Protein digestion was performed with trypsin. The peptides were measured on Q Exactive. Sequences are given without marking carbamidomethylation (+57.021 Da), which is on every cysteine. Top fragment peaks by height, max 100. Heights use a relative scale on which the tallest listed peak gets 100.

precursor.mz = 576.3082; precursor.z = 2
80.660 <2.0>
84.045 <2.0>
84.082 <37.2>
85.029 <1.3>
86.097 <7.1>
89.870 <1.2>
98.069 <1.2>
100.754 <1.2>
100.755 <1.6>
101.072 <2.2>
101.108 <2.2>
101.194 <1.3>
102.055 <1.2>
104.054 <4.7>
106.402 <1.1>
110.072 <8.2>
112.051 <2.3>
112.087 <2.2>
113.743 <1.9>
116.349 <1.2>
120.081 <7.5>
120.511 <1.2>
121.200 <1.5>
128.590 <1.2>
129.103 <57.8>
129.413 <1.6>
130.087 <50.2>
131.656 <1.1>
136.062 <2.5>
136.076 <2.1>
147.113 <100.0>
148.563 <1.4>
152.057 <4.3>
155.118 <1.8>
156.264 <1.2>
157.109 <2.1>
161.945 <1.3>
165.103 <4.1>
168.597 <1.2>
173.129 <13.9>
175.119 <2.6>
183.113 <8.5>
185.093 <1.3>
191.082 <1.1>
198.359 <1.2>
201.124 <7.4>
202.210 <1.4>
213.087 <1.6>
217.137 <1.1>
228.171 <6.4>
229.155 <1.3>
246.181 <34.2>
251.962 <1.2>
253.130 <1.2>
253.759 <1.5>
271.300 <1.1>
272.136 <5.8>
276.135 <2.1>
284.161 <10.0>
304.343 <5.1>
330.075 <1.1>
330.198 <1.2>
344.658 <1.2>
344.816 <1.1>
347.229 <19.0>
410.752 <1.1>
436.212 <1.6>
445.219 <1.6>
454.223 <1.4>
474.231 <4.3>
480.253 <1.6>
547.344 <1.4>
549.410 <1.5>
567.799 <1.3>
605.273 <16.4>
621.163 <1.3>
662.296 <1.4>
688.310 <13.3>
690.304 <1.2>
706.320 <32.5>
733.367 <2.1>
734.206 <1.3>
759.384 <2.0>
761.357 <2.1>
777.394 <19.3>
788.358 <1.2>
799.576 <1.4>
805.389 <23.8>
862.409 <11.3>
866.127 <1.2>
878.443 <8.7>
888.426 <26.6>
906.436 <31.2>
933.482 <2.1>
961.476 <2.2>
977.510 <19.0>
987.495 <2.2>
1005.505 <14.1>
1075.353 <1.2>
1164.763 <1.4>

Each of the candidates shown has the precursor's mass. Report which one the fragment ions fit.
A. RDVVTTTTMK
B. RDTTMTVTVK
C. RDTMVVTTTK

Choice B (RDTTMTVTVK). The number of matched b and y ions is 4 for A, 11 for B and 3 for C.

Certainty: 0.99
Peak labels: immonium K-NH3 at 84.082 | immonium K at 101.108 | immonium M at 104.054 | immonium R-NH3 at 112.087 | y(1)-H2O at 129.103 | y(1)-NH3 at 130.087 | y(1) at 147.113 | internal TV-CO at 173.129 | internal TV-H2O at 183.113 | internal TV at 201.124 | y(2)-H2O at 228.171 | y(2)-NH3 at 229.155 | y(2) at 246.181 | b(2) at 272.136 | b(6)-H2O^2+ at 344.658 | y(3) at 347.229 | b(4) at 474.231 | y(5) at 547.344 | p-NH3^2+ at 567.799 | b(5) at 605.273 | b(6)-H2O at 688.310 | b(6) at 706.320 | a(7) at 777.394 | b(7)-NH3 at 788.358 | b(7) at 805.389 | a(8) at 878.443 | b(8)-H2O at 888.426 | b(8) at 906.436 | a(9) at 977.510 | b(9)-H2O at 987.495 | b(9) at 1005.505